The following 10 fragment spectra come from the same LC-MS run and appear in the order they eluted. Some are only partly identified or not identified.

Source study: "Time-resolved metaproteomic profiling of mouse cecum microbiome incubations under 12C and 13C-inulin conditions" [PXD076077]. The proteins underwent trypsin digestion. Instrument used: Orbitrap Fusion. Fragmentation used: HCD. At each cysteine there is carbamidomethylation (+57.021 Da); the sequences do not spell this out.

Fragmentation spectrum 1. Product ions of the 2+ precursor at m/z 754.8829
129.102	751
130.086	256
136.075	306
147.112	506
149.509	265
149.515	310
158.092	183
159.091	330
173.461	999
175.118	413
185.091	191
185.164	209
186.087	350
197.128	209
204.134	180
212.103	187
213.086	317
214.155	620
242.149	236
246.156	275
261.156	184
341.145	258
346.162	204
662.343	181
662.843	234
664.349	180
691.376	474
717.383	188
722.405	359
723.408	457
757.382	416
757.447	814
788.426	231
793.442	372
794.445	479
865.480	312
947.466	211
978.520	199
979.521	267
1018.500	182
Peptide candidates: unassigned
Neutral mass: 1507.751 Da

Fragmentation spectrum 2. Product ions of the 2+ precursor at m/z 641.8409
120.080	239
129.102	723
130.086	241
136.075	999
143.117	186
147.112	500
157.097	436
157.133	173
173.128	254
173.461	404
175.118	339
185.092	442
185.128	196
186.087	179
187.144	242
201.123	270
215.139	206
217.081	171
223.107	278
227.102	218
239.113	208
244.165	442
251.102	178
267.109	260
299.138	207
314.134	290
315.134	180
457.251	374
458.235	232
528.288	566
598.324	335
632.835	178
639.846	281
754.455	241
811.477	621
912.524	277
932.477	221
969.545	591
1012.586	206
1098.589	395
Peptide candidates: none found
Neutral mass: 1281.667 Da

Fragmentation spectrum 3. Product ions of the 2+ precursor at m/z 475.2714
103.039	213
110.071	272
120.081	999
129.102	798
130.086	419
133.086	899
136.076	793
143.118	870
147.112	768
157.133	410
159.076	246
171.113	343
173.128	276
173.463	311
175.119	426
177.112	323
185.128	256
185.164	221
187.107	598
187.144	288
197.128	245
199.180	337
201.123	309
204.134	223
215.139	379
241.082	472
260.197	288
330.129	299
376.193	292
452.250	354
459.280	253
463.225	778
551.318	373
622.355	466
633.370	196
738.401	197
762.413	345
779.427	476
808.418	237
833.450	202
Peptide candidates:
1. LAETFPLR isolated at M+3 [65%]
2. AVGLEYLGK [5%]
3. none of these [30%]
More than one peptide fits the precursor and some of the fragments.
Neutral mass: 948.528 Da (M+3 peak)
Peak labels (best match):
  175.12 y(1) +R
  633.37 y(5)
  762.41 y(6) +E
  833.45 y(7) +A
  185.13 b(2) +LA
  157.13 a(2)
  120.08 imm F

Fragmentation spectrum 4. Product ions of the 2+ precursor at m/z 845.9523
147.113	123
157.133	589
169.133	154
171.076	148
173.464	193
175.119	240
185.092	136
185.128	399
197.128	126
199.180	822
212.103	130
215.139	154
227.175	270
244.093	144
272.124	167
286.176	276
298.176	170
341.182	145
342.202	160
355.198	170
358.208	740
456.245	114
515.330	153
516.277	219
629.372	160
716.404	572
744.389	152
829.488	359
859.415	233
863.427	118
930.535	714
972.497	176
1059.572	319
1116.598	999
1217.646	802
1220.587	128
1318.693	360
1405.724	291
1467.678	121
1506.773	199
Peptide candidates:
1. AITATTGENLSNGGLIR isolated at M+3 [75%]
2. none of these [25%]
Neutral mass: 1689.890 Da (M+3 peak)
Peak labels:
  175.12 y(1) +R
  515.33 y(5)
  629.37 y(6) +N
  716.40 y(7) +S
  829.49 y(8) +L
  185.13 b(2) +AI
  286.18 b(3) +T
  859.42 b(9)
  972.50 b(10) +L
  157.13 a(2)

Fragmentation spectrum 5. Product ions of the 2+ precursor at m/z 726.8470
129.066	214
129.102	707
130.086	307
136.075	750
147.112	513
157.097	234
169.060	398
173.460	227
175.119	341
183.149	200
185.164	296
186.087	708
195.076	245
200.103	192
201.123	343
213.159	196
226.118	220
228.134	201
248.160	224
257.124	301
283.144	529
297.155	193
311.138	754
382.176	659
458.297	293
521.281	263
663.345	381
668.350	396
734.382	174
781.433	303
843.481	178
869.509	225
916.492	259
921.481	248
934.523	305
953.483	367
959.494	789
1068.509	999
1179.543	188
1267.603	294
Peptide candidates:
1. GQAQN[Deamidated]GDIFFQAR [99%]
Explained intensity: 31%
Neutral mass: 1451.679 Da
Stretches of unproven order: G1-Q2, G6-D7, F10-A12
Peak labels:
  175.12 y(1) +R
  521.28 y(4) +FQA
  668.35 y(5) +F
  781.43 y(6) +I
  953.48 y(8) +GD
  1068.51 y(9) +N[Deamidated]
  1267.60 y(11) +AQ
  186.09 b(2) +GQ
  257.12 b(3) +A
  1179.54 y(10)-NH3
  169.06 b(2)-NH3

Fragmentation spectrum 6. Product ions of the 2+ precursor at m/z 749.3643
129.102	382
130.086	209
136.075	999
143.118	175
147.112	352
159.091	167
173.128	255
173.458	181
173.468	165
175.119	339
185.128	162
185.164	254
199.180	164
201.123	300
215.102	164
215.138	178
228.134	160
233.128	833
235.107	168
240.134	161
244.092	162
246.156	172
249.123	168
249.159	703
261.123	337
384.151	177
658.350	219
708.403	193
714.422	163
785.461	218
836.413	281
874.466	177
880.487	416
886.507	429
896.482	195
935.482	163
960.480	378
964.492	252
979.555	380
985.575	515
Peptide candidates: no confident match
Neutral mass: 1496.714 Da

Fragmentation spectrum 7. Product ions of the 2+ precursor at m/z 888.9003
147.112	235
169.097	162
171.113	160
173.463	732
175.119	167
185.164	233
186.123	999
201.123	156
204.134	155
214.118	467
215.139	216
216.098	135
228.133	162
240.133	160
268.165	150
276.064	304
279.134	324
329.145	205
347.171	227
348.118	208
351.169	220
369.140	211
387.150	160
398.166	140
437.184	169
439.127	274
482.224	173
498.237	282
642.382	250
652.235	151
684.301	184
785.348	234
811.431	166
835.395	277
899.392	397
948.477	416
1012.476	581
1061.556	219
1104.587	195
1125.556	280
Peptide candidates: unassigned
Neutral mass: 1775.786 Da

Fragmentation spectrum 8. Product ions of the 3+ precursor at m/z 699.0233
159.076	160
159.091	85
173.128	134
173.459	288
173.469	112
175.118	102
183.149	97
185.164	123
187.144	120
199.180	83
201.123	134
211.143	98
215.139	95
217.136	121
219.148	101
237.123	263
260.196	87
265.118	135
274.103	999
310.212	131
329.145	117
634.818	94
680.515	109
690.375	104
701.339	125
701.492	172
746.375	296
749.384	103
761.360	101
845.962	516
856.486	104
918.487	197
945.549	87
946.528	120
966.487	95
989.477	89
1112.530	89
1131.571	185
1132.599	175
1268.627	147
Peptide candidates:
1. TGDMPLVLHGGTGIPED[Methyl]MIK [25%]
2. TGDMPLVLHGGTGIPE[Methyl]DMIK [15%]
3. none of these [60%]
The doubt is over which residue is modified.
Neutral mass: 2094.048 Da
Peak labels (best match):
  260.20 y(2) +IK
  746.38 y(6)
  1131.57 y(11)
  1268.63 y(12) +H
  634.82 y(12)²⁺
  845.96 y(16)²⁺
  159.08 b(2) +TG
  274.10 b(3) +D
  310.21 PLV internal

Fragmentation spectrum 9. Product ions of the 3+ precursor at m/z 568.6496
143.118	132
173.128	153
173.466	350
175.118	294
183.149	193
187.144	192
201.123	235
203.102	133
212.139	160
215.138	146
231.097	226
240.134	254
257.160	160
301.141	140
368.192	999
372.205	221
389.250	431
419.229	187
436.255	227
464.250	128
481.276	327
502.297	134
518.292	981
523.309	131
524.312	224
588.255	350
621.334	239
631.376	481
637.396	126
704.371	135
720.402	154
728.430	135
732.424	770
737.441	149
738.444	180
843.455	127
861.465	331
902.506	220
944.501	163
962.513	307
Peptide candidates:
1. LN[Deamidated]QIGTITETLETIR isolated at M+1 [55%]
2. LNQIGTITETLETIR isolated at M+2 [30%]
3. none of these [15%]
A deamidated peptide is hard to tell from a heavier isotope of the unmodified one.
Neutral mass: 1702.927 Da (M+1 peak)
Peak labels (best match):
  175.12 y(1) +R
  389.25 y(3) +TI
  518.29 y(4) +E
  631.38 y(5) +L
  732.42 y(6) +T
  861.47 y(7) +E
  962.51 y(8) +T
  843.46 y(7)-H2O
  944.50 y(8)-H2O
  201.12 a(2)

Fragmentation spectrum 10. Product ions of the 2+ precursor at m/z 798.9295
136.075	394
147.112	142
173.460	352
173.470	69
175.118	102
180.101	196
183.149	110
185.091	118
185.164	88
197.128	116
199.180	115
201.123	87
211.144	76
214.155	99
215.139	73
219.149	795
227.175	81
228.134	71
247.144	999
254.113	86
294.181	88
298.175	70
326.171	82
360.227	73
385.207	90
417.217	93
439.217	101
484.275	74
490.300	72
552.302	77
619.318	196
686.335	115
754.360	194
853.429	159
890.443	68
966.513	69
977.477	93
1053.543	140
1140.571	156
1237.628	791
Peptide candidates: unassigned
Neutral mass: 1595.844 Da